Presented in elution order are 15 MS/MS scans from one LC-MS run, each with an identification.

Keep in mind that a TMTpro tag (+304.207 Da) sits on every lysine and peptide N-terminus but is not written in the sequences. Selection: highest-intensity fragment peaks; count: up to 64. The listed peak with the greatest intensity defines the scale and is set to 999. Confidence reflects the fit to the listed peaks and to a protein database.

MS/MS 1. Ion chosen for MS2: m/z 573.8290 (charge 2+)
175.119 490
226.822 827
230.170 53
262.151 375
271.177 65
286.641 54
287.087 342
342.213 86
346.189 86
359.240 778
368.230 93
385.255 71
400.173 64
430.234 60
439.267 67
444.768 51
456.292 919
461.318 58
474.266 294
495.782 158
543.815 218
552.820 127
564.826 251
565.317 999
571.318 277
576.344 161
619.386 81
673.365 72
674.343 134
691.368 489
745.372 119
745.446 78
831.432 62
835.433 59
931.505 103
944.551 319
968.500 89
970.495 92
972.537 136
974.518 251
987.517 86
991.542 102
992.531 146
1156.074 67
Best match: RDDAPLR
Chance of being right: 0.99
Alternative assignments: nothing close
Order not fixed by the main ion series: none
Peak assignments: y1 = 175.119 | y2-NH3 = 271.177 | y3-NH3 = 368.230 | y3 = 385.255 | b5++ = 430.234 | y4-NH3 = 439.267 | y4 = 456.292 | b1 = 461.318 | prec-H2O++ = 564.826 | prec-NH3++ = 565.317 | y5 = 571.318 | b2 = 576.344 | b3-NH3 = 674.343 | b3 = 691.368 | b4-NH3 = 745.372 | a6 = 944.551 | b6 = 972.537

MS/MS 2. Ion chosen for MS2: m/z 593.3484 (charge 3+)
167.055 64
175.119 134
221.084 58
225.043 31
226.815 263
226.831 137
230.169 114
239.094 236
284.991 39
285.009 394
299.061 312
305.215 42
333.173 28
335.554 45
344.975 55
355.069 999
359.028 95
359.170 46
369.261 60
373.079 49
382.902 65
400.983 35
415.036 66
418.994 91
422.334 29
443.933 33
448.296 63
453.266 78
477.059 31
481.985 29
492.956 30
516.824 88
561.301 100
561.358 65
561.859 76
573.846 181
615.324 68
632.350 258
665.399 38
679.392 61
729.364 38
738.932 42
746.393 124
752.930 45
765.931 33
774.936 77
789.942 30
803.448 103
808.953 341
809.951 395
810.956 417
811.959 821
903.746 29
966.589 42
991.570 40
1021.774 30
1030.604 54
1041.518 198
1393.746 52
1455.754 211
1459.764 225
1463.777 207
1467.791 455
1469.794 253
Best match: KGTHNPNFVR
Chance of being right: 0.90
Alternative assignments: nothing close
Order not fixed by the main ion series: G2-T3, P6-N7
Peak assignments: y1 = 175.119 | cleaved tag = 305.215 | b1++ = 369.261 | b3++ = 448.296 | b4++ = 516.824 | b5++ = 573.846 | y5-NH3 = 615.324 | y5 = 632.350 | b7++ = 679.392 | y6-NH3 = 729.364 | y6 = 746.393 | b8++ = 752.930 | y9 = 1041.518

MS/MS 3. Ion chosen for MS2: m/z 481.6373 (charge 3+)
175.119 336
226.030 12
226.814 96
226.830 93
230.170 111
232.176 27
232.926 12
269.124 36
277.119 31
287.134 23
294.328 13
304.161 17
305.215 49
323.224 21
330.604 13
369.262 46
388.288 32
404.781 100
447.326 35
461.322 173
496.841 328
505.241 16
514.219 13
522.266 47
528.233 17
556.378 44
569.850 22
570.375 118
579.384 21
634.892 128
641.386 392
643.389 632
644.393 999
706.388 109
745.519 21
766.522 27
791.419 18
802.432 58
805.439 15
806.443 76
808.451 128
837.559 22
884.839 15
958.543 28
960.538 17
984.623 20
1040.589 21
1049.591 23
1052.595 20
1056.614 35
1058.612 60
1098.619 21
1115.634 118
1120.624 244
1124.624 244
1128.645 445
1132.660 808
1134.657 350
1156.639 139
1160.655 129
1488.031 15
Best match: KALAFER
Chance of being right: 0.99
Alternative assignments: nothing close
Order not fixed by the main ion series: none
Peak assignments: y1 = 175.119 | y2-NH3 = 287.134 | y2 = 304.161 | cleaved tag = 305.215 | b1++ = 369.262 | b2++ = 404.781 | b3++ = 461.322 | b4++ = 496.841 | y4-NH3 = 505.241 | y4 = 522.266 | b5++ = 570.375 | b6++ = 634.892 | y6 = 706.388

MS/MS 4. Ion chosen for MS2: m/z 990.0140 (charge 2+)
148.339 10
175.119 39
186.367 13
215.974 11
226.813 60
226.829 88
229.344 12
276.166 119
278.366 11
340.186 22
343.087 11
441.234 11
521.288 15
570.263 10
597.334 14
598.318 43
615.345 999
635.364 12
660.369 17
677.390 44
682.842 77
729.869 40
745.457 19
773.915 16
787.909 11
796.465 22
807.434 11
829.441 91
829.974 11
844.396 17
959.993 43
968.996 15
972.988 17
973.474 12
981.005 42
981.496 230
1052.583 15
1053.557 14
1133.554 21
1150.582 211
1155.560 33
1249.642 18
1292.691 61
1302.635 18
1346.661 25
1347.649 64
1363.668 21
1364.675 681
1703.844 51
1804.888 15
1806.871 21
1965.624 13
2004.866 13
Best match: SERFPNDVDPIETR
Chance of being right: 0.99
Alternative assignments: nothing close
Order not fixed by the main ion series: S1-E2, P5-D7, P10-I11
Peak assignments: y1 = 175.119 | y2 = 276.166 | internal-PIE = 340.186 | internal-PIET = 441.234 | b2 = 521.288 | y5-H2O = 597.334 | y5-NH3 = 598.318 | y5 = 615.345 | b3 = 677.390 | b9++ = 682.842 | y12++ = 729.869 | b11++ = 787.909 | b4-NH3 = 807.434 | y7 = 829.441 | prec-H2O++ = 981.005 | prec-NH3++ = 981.496 | b7-NH3 = 1133.554 | b7 = 1150.582 | y10 = 1155.560 | b8 = 1249.642 | y11 = 1302.635 | b9-H2O = 1346.661 | b9-NH3 = 1347.649 | b9 = 1364.675 | b12 = 1703.844 | b13 = 1804.888

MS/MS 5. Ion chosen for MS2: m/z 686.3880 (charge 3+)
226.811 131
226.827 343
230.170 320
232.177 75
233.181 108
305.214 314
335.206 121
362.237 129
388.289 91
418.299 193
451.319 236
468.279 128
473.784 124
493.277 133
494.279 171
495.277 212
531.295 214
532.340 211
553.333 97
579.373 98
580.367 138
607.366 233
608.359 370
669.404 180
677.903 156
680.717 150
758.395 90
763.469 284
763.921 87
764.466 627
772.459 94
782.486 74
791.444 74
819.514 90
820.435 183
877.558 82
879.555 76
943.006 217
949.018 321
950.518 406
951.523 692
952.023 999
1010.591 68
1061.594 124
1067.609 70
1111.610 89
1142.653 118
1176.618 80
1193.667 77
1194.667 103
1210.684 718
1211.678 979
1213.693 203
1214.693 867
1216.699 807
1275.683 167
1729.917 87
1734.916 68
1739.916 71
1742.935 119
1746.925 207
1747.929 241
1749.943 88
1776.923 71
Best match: LNHLVDDKMHAR
Chance of being right: 0.99
Alternative assignments: nothing close
Order not fixed by the main ion series: M9-R12
Peak assignments: cleaved tag = 305.214 | b3++ = 335.206 | b1 = 418.299 | y5++ = 473.784 | y6++ = 531.295 | b2 = 532.340 | b3 = 669.404 | prec-NH3+++ = 680.717 | b4-H2O = 764.466 | b8++ = 772.459 | b4 = 782.486 | y11++ = 820.435 | y6 = 1061.594 | b7 = 1111.610 | y7 = 1176.618 | y8 = 1275.683

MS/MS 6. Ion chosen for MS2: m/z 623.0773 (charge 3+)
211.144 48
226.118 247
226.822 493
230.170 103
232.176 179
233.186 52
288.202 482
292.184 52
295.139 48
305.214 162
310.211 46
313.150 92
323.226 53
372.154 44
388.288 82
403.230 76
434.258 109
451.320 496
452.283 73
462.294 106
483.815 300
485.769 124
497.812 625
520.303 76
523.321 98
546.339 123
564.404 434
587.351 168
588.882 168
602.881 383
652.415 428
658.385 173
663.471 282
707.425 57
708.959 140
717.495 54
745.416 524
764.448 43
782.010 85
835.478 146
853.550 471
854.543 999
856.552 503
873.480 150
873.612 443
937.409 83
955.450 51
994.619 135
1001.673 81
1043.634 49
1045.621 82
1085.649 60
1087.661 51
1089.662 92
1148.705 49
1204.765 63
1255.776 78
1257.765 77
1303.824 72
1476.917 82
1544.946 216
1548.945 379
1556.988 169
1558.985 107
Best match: EKGAPIVIK
Chance of being right: 0.99
Alternative assignments: nothing close
Order not fixed by the main ion series: none
Peak assignments: internal-GAP = 226.118 | cleaved tag = 305.214 | internal-PIV = 310.211 | b1 = 434.258 | y1 = 451.320 | b3++ = 462.294 | b4++ = 497.812 | b5++ = 546.339 | y2 = 564.404 | b6++ = 602.881 | b7++ = 652.415 | y3 = 663.471 | b8++ = 708.959 | y8++ = 717.495 | y5 = 873.612 | b4 = 994.619 | y7 = 1001.673 | b6 = 1204.765 | b7 = 1303.824

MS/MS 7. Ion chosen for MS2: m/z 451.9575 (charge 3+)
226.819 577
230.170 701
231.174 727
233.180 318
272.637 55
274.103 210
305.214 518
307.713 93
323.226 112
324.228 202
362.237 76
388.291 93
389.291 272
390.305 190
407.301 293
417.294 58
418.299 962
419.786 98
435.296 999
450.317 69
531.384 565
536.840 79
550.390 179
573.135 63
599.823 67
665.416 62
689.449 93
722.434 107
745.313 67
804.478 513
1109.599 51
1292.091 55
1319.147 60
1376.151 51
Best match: LITGDVK
Chance of being right: 0.98
Alternative assignments: nothing close
Order not fixed by the main ion series: V6-K7
Peak assignments: internal-TGD = 274.103 | cleaved tag = 305.214 | a1 = 390.305 | b1 = 418.299 | b2 = 531.384 | y2 = 550.390 | y3 = 665.416 | b4 = 689.449 | y4 = 722.434 | b5 = 804.478

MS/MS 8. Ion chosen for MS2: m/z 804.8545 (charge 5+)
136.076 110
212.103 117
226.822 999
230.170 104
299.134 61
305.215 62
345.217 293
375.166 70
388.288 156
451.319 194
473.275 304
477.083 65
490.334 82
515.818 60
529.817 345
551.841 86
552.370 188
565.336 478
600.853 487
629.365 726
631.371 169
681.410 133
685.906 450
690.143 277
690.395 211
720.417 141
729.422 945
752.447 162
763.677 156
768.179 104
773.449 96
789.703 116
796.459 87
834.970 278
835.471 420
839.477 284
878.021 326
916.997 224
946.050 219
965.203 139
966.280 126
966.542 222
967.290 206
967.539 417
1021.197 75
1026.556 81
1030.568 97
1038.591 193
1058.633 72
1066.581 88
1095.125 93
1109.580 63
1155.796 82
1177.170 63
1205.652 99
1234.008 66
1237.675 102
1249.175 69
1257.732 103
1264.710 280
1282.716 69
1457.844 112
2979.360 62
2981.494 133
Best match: RLDNAALAAGISPNYINAHGKPQSISAETK
Chance of being right: 0.99
Alternative assignments: nothing close
Order not fixed by the main ion series: R1-D3, N4-A6, P13-N14, N17-A18, H19-K21, P22-I25
Peak assignments: Y immonium = 136.076 | internal-PN = 212.103 | internal-SPN = 299.134 | cleaved tag = 305.215 | b3++ = 345.217 | internal-PNY = 375.166 | y1 = 451.319 | b6++ = 473.275 | internal-GK = 490.334 | b7++ = 529.817 | y2 = 552.370 | b8++ = 565.336 | b9++ = 600.853 | b10++ = 629.365 | y3 = 681.410 | b11++ = 685.906 | b12-H2O++ = 720.417 | b12++ = 729.422 | y4 = 752.447 | b14++ = 834.970 | b14++ isotope = 835.471 | y5 = 839.477 | y12++ = 946.050 | y14++ = 1038.591 | b7 = 1058.633 | y15++ = 1095.125 | b10 = 1257.732 | y9 = 1264.710 | b12 = 1457.844

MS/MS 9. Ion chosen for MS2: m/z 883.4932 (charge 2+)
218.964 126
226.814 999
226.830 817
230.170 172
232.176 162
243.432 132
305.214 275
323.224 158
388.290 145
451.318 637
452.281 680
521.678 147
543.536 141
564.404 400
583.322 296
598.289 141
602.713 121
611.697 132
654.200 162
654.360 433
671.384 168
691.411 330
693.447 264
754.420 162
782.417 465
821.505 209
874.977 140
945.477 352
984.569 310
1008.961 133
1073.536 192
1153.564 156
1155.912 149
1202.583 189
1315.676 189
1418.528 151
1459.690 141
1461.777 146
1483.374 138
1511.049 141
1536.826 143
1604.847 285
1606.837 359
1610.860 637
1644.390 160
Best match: FMAQYQELK
Chance of being right: 0.99
Alternative assignments: nothing close
Order not fixed by the main ion series: none
Peak assignments: cleaved tag = 305.214 | y1 = 451.318 | b1 = 452.281 | y2 = 564.404 | b2 = 583.322 | b3 = 654.360 | y3 = 693.447 | a4 = 754.420 | b4 = 782.417 | y4 = 821.505 | prec-NH3++ = 874.977 | b5 = 945.477 | y5 = 984.569 | b6 = 1073.536 | b7 = 1202.583 | b8 = 1315.676

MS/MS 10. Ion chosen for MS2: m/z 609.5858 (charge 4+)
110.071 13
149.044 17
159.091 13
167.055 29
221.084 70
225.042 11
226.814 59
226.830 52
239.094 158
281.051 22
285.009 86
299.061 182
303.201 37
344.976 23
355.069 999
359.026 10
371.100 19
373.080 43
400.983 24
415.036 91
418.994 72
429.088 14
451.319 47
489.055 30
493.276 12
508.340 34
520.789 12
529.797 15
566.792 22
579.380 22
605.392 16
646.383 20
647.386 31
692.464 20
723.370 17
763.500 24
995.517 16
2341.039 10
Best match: GMPLYEHIAELNGTPGK
Chance of being right: 0.90
Alternative assignments: nothing close
Order not fixed by the main ion series: G1-M2, P3-E6, I8-E10, L11-T14
Peak assignments: H immonium = 110.071 | y3++ = 303.201 | y1 = 451.319 | b2 = 493.276 | y2 = 508.340 | b7++ = 566.792 | y3 = 605.392 | b10++ = 723.370 | b6 = 995.517

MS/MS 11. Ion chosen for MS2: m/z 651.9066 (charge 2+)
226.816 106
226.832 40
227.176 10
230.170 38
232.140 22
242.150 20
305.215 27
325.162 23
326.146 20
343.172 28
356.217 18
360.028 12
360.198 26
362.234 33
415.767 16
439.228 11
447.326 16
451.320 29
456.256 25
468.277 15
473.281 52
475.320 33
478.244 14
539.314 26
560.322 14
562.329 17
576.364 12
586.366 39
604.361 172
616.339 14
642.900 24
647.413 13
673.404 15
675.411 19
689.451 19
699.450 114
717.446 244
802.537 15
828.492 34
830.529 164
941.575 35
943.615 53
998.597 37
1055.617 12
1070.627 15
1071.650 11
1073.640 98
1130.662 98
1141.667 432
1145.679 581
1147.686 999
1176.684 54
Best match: GLEIILQGR
Chance of being right: 0.99
Alternative assignments: nothing close
Order not fixed by the main ion series: G8-R9
Peak assignments: y2 = 232.140 | cleaved tag = 305.215 | y3-NH3 = 343.172 | internal-LEI = 356.217 | y3 = 360.198 | b1 = 362.234 | a2 = 447.326 | y4-NH3 = 456.256 | y4 = 473.281 | b2 = 475.320 | a3 = 576.364 | y5 = 586.366 | b3 = 604.361 | prec-H2O++ = 642.900 | a4 = 689.451 | y6 = 699.450 | b4 = 717.446 | a5 = 802.537 | y7 = 828.492 | b5 = 830.529 | y8 = 941.575 | b6 = 943.615

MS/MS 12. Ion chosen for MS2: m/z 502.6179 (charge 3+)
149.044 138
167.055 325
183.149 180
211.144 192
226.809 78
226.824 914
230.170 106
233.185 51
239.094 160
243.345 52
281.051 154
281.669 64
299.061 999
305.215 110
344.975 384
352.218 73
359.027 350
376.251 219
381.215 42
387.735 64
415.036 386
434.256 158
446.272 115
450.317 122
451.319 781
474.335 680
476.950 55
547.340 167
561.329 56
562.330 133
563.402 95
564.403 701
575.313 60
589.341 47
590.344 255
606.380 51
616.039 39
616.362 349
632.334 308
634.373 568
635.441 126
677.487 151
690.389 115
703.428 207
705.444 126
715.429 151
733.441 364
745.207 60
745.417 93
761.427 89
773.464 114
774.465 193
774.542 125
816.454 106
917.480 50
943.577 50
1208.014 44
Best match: AWQALGEITGR
Chance of being right: 0.90
Alternative assignments: nothing close
Order not fixed by the main ion series: I8-R11
Peak assignments: cleaved tag = 305.215 | b1 = 376.251 | y4 = 446.272 | b2 = 562.330 | y5 = 575.313 | y6 = 632.334 | b3 = 690.389 | y7 = 745.417 | b4 = 761.427 | y8 = 816.454

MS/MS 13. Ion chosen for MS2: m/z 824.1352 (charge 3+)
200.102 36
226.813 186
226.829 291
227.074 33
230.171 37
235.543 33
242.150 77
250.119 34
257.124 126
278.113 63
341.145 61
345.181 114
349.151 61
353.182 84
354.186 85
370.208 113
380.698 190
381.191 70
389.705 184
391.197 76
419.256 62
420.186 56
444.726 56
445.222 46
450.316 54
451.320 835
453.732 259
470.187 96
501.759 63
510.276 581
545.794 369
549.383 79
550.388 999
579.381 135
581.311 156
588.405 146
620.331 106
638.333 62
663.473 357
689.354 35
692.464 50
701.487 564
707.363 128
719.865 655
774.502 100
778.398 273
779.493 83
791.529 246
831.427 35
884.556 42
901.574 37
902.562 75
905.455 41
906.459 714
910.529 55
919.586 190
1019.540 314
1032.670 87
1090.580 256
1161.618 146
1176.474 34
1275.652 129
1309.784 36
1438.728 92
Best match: NSNSAQIAANYLQQIVK
Chance of being right: 0.99
Alternative assignments: nothing close
Order not fixed by the main ion series: S2-N3
Peak assignments: internal-AQ = 200.102 | internal-QI = 242.150 | internal-NY-CO = 250.119 | internal-QQ = 257.124 | internal-NY = 278.113 | internal-ANY = 349.151 | internal-LQQ = 370.208 | internal-NYL = 391.197 | b1 = 419.256 | internal-AANY = 420.186 | y1 = 451.320 | y2 = 550.388 | b3 = 620.331 | y3 = 663.473 | b4-H2O = 689.354 | b4 = 707.363 | y4-NH3 = 774.502 | b5 = 778.398 | y4 = 791.529 | y5-NH3 = 902.562 | b6 = 906.459 | y5 = 919.586 | b7 = 1019.540 | y6 = 1032.670 | b8 = 1090.580 | b9 = 1161.618 | b10 = 1275.652 | y8 = 1309.784 | b11 = 1438.728

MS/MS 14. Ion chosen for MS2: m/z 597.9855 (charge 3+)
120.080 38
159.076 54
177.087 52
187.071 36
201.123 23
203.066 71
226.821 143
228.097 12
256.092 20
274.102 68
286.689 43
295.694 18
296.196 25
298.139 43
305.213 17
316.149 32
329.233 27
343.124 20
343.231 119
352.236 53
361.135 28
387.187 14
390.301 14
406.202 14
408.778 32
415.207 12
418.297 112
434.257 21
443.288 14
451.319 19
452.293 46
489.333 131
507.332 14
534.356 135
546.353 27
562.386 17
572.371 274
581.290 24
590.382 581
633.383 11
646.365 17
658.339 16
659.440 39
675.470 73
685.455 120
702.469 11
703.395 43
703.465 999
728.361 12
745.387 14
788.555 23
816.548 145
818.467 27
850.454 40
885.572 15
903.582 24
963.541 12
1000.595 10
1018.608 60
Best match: EM[Oxidation]FTLFGPQFVR
Chance of being right: 0.90
Alternative assignments: nothing close
Order not fixed by the main ion series: P8-R12
Peak assignments: F immonium = 120.080 | cleaved tag = 305.213 | b1 = 434.257 | b2 = 581.290 | y5 = 646.365 | y6 = 703.395 | b3 = 728.361 | y7 = 850.454 | y8 = 963.541

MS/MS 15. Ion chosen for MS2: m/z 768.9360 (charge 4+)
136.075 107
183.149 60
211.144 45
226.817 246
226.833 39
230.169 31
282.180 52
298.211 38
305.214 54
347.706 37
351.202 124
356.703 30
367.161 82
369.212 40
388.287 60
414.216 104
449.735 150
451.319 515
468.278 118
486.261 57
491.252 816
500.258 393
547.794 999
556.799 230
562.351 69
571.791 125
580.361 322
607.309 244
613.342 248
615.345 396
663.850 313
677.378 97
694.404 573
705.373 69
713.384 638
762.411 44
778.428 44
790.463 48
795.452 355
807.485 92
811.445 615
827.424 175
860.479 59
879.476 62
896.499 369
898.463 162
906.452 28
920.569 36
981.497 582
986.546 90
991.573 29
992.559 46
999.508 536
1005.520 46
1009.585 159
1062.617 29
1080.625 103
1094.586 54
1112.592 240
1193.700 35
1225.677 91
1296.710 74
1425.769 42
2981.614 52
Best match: ENTQEVHAIVPVPIASYLLNEK
Chance of being right: 0.99
Alternative assignments: nothing close
Order not fixed by the main ion series: E1-E5, P11-V12, P13-Y17
Peak assignments: Y immonium = 136.075 | internal-PIA = 282.180 | cleaved tag = 305.214 | y3++ = 347.706 | internal-PIAS = 369.212 | y1 = 451.319 | y2-H2O = 562.351 | b7++ = 571.791 | y2 = 580.361 | b8++ = 607.309 | b9++ = 663.850 | y3-NH3 = 677.378 | y3 = 694.404 | b10++ = 713.384 | y4-NH3 = 790.463 | y4 = 807.485 | b12++ = 811.445 | b5 = 906.452 | y5 = 920.569 | b16-H2O++ = 986.546 | b6 = 1005.520 | b10 = 1425.769
Probably co-isolated: YFPDATILALTTNEK [z=3] - b2 = 615.345 | y4 = 795.452 | b4 = 827.424 | y5 = 896.499 | b5 = 898.463 | b6 = 999.508 | y6 = 1009.585 | y7 = 1080.625 | b7 = 1112.592 | y8 = 1193.700 | b8 = 1225.677 | b9 = 1296.710

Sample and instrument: Enzyme used for proteolysis: trypsin. Recorded on Orbitrap Fusion Lumos.